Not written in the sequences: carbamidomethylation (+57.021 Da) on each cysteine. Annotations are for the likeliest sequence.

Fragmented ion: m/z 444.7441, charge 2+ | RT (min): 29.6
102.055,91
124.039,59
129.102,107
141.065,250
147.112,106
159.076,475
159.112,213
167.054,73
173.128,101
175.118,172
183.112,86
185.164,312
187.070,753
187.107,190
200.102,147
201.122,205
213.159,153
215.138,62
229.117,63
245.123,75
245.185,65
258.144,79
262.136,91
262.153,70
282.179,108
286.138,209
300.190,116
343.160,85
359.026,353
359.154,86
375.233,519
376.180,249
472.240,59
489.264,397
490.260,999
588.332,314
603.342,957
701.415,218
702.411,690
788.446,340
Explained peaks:
175.118 → y1
262.153 → y2
375.233 → y3
490.260 → y4
603.342 → y5
702.411 → y6
187.070 → b2
286.138 → b3
245.123 → y2-NH3
159.076 → a2
258.144 → a3
173.128 → LS-CO internal
183.112 → LS-H2O internal
185.164 → VI-CO internal
201.122 → LS internal
213.159 → VI internal
229.117 → EV internal
102.055 → imm(E)
Putative peptide: GEVIDLSR (99%)
Modified residues: none
Monoisotopic mass: 887.4712 Da
Precursor error: +2.7 ppm
Matched intensity: 62%
Cleavages seen: 6 of 7
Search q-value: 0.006
Protein match: Proteasomal ubiquitin receptor ADRM1-A-like isoform X1 (LOC116292149, A0A6P8HFS6)

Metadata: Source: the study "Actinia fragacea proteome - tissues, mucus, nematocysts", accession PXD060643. Sample origin: Actinia fragacea. Experimental condition: extract: SDT buffer protein extract, trypsin digest. Digest: trypsin. The measurements were made on Q Exactive HF.